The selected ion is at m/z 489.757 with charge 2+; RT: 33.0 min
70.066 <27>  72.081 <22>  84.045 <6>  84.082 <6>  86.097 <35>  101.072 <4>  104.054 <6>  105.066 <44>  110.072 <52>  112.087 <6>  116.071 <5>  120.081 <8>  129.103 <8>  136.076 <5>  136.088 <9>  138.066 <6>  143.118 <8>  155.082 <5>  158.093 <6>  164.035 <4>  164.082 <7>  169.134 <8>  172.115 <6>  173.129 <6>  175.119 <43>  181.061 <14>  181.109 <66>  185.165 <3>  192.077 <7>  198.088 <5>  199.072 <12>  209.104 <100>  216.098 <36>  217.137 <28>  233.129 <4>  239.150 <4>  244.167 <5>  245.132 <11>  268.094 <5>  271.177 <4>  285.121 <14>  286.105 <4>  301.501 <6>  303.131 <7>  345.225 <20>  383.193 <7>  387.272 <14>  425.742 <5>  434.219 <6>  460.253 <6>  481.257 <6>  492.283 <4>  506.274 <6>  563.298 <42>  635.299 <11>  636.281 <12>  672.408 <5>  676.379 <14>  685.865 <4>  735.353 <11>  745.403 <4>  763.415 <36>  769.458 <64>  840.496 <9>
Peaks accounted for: y1 175.119 | y4 506.274 | y5 563.298 | y6 676.379 | y7 763.415 | b2 216.098 | b3 303.131 | y1-NH3 158.093 | y2-NH3 271.177 | y4-NH3²⁺ 245.132 | y7-H2O 745.403 | b2-H2O 198.088 | b2-NH3 199.072 | b3-H2O 285.121 | b3-NH3 286.105 | Imm-Q-NH3 84.045 | Imm-L/I 86.097 | Imm-Q 101.072 | Imm-M 104.054 | Imm-R-NH3 112.087
Shortlist:
1. SQSIGSMIR: likely
2. SQSIGSMLR: unlikely
I/L variants: identical fragment masses.
Measured neutral mass: 977.499 Da
Likely interfering peptide: HAPGLDLVR, 2+, precursor 489.28. Ions: b2 209.104 | y3 387.272 | y6 672.408 | y7 769.458 | y8 840.496

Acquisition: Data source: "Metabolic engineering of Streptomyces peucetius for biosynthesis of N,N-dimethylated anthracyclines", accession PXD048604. The analysed material came from Streptomyces peucetius subsp. caesius. Peptides were generated by digestion with trypsin. The spectra come from Q Exactive HF, and fragmentation was by HCD.